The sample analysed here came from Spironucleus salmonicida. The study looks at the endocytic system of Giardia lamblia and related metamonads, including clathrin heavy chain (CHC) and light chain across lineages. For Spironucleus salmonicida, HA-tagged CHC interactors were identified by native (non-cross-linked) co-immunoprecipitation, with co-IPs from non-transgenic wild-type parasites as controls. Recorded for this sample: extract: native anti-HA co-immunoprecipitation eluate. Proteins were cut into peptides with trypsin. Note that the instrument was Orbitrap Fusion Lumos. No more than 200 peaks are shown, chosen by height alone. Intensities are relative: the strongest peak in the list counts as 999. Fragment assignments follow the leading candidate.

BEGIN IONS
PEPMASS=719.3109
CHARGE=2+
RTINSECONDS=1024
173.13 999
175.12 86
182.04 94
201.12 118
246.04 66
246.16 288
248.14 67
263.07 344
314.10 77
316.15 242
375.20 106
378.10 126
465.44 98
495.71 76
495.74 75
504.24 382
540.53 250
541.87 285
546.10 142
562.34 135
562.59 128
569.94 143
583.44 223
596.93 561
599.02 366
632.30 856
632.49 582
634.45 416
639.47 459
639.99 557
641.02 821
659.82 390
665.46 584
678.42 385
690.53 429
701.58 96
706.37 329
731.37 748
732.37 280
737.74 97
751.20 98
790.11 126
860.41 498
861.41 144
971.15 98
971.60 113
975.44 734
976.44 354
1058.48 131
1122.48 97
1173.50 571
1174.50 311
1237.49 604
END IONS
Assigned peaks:
mz,ion
173.13,a2
175.12,y1
201.12,b2
246.16,y2
316.15,b3
375.20,y3
378.10,int. DM(+15.99)D
504.24,y4
632.30,y5
731.37,y6
732.37,y6 isotope
860.41,y7
861.41,y7 isotope
975.44,y8
976.44,y8 isotope
1058.48,y9-CH4SO
1122.48,y9
1173.50,y10-CH4SO
1174.50,y10-CH4SO isotope
1237.49,y10
Peptide call: SIDM(+15.99)DEVQEEAR [high, 99%]
Mods: oxidation on M4; Formula: C56H92N16O26S; Precursor error: -1.2 ppm; Intensity explained: 47%; Bond coverage: 10 of 11